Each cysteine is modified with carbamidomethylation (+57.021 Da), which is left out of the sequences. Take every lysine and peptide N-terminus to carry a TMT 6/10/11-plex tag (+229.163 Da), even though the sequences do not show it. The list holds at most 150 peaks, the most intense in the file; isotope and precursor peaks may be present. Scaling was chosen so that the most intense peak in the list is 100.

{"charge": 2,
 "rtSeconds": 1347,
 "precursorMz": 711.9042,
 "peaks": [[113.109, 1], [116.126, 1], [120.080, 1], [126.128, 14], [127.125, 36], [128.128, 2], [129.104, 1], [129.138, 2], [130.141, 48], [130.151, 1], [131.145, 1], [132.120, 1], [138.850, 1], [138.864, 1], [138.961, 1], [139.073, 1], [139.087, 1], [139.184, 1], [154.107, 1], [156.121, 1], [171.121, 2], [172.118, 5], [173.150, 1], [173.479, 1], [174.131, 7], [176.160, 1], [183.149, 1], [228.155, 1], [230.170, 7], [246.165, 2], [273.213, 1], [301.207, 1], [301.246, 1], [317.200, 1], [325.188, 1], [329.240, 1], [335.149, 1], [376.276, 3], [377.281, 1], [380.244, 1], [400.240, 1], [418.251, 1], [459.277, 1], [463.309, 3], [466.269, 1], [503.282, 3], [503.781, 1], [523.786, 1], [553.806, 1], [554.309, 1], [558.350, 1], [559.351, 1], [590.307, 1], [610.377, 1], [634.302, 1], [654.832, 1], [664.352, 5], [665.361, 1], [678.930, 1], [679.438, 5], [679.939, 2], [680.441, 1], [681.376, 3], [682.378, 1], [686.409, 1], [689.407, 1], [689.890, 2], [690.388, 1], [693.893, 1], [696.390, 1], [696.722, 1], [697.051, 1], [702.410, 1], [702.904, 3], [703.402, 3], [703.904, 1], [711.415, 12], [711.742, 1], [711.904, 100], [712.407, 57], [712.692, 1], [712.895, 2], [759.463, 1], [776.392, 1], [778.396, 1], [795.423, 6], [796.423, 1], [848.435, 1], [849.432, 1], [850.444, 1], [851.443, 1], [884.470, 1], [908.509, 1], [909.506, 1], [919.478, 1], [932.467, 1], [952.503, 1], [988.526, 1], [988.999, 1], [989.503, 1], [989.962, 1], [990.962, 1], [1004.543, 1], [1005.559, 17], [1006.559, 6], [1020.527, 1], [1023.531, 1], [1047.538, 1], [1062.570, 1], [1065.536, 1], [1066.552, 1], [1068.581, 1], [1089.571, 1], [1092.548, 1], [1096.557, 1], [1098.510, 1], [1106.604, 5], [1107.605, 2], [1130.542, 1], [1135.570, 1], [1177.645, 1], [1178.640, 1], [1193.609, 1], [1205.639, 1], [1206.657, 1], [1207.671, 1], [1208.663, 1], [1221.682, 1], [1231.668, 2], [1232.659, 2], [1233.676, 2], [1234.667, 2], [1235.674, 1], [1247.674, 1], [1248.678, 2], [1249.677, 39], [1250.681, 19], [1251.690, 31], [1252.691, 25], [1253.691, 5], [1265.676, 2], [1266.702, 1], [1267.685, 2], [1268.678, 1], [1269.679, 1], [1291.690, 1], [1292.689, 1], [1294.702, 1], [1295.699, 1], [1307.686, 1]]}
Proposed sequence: GLASYYYK
Probability correct: 0.90
Not ruled out: -
PTMs: only the fixed ones; Molecular formula: C63[13C]8H105N11[15N]2O17; Calculated monoisotopic mass: 1421.7960 Da; Mass error: -1.5 ppm; Matched intensity: 50%; Precursor neutral mass: 1421.794 Da; Stretches of unproven order: G1-L2
Identified fragments: 126.128 tag reporter, 127.125 tag reporter, 128.128 tag reporter, 129.138 tag reporter, 130.141 tag reporter, 131.145 tag reporter, 230.170 tag ion, 376.276 y1, 377.281 y1 M+1, 558.350 b4, 559.351 b4 M+1, 702.410 y3, 702.904 prec-H2O 2+, 703.402 prec-H2O 2+ M+1, 703.904 prec-H2O 2+ M+2, 711.904 prec 2+, 712.407 prec 2+ M+1, 848.435 y4-NH3, 849.432 y4-NH3 M+1, 884.470 b6, 952.503 y5, 1023.531 y6, 1047.538 b7

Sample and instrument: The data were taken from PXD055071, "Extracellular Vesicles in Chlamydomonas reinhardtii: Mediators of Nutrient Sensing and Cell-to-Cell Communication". Origin (species): Chlamydomonas reinhardtii. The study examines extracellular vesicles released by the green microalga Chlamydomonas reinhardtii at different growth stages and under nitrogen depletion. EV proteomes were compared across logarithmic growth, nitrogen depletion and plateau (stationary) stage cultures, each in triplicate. Recorded for this sample: material: extracellular vesicles from culture medium. Enzymatic digestion was performed using trypsin. Run on Orbitrap Fusion, fragmented with HCD.